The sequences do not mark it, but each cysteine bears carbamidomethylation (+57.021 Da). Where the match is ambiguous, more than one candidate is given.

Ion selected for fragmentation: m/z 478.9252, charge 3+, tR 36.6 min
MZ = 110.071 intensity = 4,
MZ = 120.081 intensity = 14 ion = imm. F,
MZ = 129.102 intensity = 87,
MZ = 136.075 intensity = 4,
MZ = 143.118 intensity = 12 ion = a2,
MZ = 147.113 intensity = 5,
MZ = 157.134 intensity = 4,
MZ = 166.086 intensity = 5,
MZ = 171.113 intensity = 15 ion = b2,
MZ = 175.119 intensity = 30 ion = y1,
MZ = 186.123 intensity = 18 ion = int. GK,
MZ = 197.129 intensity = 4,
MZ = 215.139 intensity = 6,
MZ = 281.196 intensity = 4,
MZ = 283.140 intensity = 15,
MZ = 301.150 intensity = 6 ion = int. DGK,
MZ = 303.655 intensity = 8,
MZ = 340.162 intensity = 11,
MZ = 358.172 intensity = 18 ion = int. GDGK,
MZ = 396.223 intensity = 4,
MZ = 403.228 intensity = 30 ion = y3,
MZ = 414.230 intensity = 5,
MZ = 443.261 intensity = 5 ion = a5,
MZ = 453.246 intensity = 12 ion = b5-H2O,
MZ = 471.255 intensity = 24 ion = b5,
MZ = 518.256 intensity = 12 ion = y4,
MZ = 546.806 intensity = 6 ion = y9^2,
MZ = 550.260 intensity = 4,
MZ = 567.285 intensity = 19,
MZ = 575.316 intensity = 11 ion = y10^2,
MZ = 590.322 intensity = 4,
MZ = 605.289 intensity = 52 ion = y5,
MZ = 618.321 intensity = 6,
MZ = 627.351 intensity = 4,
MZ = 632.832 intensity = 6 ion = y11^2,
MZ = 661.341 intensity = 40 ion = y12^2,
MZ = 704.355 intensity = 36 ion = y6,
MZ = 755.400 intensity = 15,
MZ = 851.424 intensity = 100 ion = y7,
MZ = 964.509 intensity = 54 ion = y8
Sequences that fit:
#1 IGDGKIFVSDVER	99%
Calculated mass: 1433.7514 Da | Mass error: +1.6 ppm | Bonds covered: 11 of 12 | Order not fixed by the main ion series: V11-E12

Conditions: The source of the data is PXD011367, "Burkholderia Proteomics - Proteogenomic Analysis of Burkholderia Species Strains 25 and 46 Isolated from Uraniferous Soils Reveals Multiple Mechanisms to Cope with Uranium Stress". The sample originates from Burkholderia sp. H5.7(2011). Sample details: strain: SRS-46; genome: SAMN08567954; material: cells; treatment: untreated (no uranium); dose: 0 µM uranium; time: 1 day; medium: 4 M medium with 0.04% yeast extract. The protease here was trypsin. Data were collected on Q Exactive.